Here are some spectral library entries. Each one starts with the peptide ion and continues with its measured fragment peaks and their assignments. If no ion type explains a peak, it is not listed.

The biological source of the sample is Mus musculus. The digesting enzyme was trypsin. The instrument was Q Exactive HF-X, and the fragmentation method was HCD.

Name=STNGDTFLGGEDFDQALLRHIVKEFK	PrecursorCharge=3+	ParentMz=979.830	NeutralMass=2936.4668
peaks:
216.098[356] internal TN;228.135[377] internal LGG;287.100[691] internal NGD;294.182[637] y2;360.154[410] b4;388.147[634] internal TNGD;
405.217[491] y3-H2O;423.225[692] y3;458.153[385] b5-NH3;475.178[820] b5;551.321[1280] y4;576.224[513] b6;
650.390[828] y5;705.281[515] b7-H2O;723.293[454] b7;741.454[1108] y12++;872.506[1098] y14++;900.520[356] y7;
930.013[674] y15++;994.534[567] y16++;1014.548[388] y17-NH3++;1023.046[2025] y17++;1042.548[875] y18-H2O++;1051.557[10000] y18++;
1099.088[376] y19-H2O++;1099.595[794] y19-NH3++;1108.102[5401] y19++;1172.613[417] y20-H2O++;1181.640[2870] y20++;1223.663[453] y21-NH3++;
1232.163[2217] y21++;1289.671[908] y22++;1309.688[479] y23-NH3++;1318.188[1298] y23++;1366.674[360] y24-NH3++;1375.219[770] y24++;
1481.898[720] y12
$$$$
Confidence: 0.99

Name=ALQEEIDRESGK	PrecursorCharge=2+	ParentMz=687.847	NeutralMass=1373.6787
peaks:
101.071[2259] immonium Q;102.055[451] immonium E;129.102[10000] y1-H2O;130.087[1452] y1-NH3;147.113[2338] y1;157.133[5003] a2;
185.128[2435] b2;186.124[1382] y2-H2O;204.133[1107] y2;242.148[530] internal LQ;258.107[852] internal QE;291.165[1359] y3;
313.187[1383] b3;442.225[943] b4;571.271[649] b5;576.309[1632] y5;577.769[728] b10-NH3++;578.266[898] b10-NH3++ isotope;
586.781[2223] y10-H2O++;587.274[4969] y10-NH3++;595.784[2987] y10++;652.328[2139] y11++;678.835[833] prec-H2O++;679.335[1042] prec-NH3++;
691.334[1690] y6;804.420[1891] y7;933.462[2973] y8;1062.505[4285] y9;1173.537[1397] y10-NH3;1190.568[1633] y10
$$$$
Confidence: 0.99